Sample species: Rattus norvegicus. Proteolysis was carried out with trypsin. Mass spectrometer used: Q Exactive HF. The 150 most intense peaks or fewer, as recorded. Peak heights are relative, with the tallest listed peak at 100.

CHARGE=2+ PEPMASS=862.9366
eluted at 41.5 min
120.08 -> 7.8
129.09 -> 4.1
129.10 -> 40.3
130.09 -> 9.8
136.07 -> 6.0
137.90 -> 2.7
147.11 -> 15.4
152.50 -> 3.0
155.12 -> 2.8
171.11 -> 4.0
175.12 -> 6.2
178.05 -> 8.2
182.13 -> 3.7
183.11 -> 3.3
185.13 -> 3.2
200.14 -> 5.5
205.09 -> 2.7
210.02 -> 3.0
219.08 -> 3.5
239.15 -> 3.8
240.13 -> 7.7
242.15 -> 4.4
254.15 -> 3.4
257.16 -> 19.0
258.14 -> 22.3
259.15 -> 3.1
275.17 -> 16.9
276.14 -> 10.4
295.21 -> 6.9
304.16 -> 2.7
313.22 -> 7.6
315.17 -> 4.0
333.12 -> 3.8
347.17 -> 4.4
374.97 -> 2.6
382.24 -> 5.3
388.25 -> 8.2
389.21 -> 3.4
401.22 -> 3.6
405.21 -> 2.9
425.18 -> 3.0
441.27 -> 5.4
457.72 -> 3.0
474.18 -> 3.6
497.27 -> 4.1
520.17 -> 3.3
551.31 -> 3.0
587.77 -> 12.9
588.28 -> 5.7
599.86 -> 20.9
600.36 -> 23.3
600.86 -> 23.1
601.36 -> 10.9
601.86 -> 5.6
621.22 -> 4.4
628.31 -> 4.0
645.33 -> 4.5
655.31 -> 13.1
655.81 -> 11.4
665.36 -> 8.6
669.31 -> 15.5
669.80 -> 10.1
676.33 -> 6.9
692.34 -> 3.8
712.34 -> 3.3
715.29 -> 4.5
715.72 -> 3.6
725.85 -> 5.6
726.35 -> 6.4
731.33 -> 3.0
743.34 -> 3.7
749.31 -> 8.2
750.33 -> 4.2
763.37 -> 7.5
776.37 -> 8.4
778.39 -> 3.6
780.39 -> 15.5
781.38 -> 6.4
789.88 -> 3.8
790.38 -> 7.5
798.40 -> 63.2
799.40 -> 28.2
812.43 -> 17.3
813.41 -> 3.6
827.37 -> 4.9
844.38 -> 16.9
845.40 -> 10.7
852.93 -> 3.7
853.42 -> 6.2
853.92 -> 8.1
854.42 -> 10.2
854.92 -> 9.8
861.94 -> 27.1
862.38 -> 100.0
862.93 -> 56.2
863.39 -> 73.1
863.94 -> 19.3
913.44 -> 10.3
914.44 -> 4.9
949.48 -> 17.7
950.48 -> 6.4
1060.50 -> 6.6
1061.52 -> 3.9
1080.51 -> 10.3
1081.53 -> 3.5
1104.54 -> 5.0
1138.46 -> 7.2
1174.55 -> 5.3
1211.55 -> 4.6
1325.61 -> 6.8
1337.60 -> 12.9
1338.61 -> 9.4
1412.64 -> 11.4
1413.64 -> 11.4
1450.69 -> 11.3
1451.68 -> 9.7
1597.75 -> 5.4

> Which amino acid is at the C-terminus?
Residue: lysine (K).

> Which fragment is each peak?
120.08 Imm-F, 129.10 y1-H2O, 130.09 y1-NH3, 136.07 Imm-Y, 147.11 y1, 182.13 b2-H2O, 183.11 b2-NH3, 185.13 AL internal, 200.14 b2, 205.09 FG internal, 242.15 IQ internal, 257.16 y2-H2O, 258.14 y2-NH3, 259.15 y2-NH3 13C, 275.17 y2, 295.21 b3-H2O, 313.22 b3, 315.17 LSN internal, 333.12 SNM internal, 382.24 b4-H2O, 388.25 y3, 405.21 YIQ internal, 425.18 FGGY internal, 497.27 b5-NH3, 551.31 y4, 587.77 b11++, 588.28 b11++ 13C, 628.31 b6-NH3, 645.33 b6, 665.36 y6, 669.31 b12++, 725.85 b13++, 726.35 b13++ 13C, 763.37 y13++, 776.37 b7, 781.38 b14-NH3++, 789.88 b14++, 790.38 y14-NH3++, 812.43 y7, 853.92 p-H2O++, 854.42 p-NH3++, 854.92 p-NH3++ 13C, 862.93 p++, 913.44 b8, 914.44 b8 13C, 949.48 y8, 950.48 y8 13C, 1060.50 b9, 1080.51 y9, 1081.53 y9 13C, 1174.55 b11, 1211.55 y10, 1325.61 y11, 1337.60 b12, 1338.61 b12 13C, 1412.64 y12, 1413.64 y12 13C, 1450.69 b13

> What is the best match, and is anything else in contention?
KALSNMMHFGGYIQK
ID confidence: 0.99

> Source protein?
Troponin T, cardiac muscle (Tnnt2, P50753), residues 188 to 202.

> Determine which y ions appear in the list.
y1, y2, y3, y4, y6, y7, y8, y9, y10, y11, y12 and y13.